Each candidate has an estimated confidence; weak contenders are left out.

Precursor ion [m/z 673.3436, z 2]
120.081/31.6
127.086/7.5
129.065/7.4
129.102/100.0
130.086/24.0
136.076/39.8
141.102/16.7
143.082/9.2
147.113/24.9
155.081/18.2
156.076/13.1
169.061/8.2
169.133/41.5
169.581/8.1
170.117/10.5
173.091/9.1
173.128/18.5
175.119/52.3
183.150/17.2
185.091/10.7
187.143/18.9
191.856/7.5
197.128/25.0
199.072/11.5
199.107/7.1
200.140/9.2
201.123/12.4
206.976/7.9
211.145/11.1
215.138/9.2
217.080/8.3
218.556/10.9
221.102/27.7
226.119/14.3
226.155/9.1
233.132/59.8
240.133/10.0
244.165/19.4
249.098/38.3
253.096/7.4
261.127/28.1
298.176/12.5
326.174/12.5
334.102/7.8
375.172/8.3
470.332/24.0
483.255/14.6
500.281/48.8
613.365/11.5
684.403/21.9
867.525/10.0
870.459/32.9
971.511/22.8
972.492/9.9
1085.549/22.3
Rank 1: M[Oxidation]LNTGEALPVER, confident
Modifications: oxidation on M1
Molecular formula: C56H96N16O20S
Matched intensity: 32%
Bonds covered: 7 of 11
Measured neutral mass: 1344.673 Da
Order not shown by the fragments: M1-L2, G5-E6, P9-E11
Annotation: 175.119 y_1; 197.128 b_2-CH4SO; 233.132 a_2; 261.127 b_2; 375.172 b_3; 483.255 y_4-NH3; 500.281 y_4; 613.365 y_5; 684.403 y_6; 870.459 y_8; 971.511 y_9; 1085.549 y_10

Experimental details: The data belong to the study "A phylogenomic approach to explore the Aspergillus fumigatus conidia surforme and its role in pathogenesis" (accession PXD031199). Experimental condition: material: conidial surface peptides (trypsin shaving); medium: potato dextrose agar. Proteolytic enzyme: trypsin. The instrument in this experiment was Q Exactive HF.